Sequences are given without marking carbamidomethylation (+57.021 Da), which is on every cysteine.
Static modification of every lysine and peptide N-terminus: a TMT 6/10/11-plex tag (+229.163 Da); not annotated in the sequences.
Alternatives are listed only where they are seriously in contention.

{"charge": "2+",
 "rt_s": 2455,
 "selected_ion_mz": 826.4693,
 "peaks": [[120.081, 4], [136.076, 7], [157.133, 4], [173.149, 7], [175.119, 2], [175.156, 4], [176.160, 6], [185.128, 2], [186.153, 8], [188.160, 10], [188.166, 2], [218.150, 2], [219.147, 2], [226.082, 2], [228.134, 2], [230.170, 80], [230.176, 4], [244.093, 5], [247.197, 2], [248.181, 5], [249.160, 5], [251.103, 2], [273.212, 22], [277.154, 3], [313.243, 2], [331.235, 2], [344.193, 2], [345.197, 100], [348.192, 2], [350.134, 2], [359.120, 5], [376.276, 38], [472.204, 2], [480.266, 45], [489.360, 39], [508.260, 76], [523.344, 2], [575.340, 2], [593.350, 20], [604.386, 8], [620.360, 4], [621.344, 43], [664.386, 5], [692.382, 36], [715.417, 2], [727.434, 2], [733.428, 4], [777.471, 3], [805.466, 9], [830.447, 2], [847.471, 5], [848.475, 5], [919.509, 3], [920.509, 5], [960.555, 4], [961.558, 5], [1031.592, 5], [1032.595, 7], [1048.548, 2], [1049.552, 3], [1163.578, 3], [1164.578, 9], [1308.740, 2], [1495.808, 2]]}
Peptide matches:
* DYIALNEDLK - tentative
* DYLALNEDLK - tentative
Observed mass: 1650.924 Da
Ions assigned under the best match:
y1 376.276
y2 489.360
y3 604.386
y4 733.428
y5 847.471
y6 960.555
y7 1031.592
b1 345.197
b2 508.260
b3 621.344
b4 692.382
b5 805.466
b6 919.509
b7 1048.548
b8 1163.578
y4-H2O 715.417
y5-NH3 830.447
a2 480.266
a3 593.350
a4 664.386
a5 777.471
int(IA-CO) 157.133
int(IA) 185.128
int(NE-H2O) 226.082
int(LN) 228.134
int(NE) 244.093
int(YI-CO) 249.160
int(YI) 277.154
int(YIA) 348.192
int(NED) 359.120
int(LNED) 472.204
imm Y 136.076
whole tag 230.170
y5 M+1 848.475

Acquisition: The biological source of the sample is Rattus norvegicus. Sample conditions: material: whole brain. The protein sample was treated with trypsin for digestion. Acquired on Orbitrap Fusion with HCD.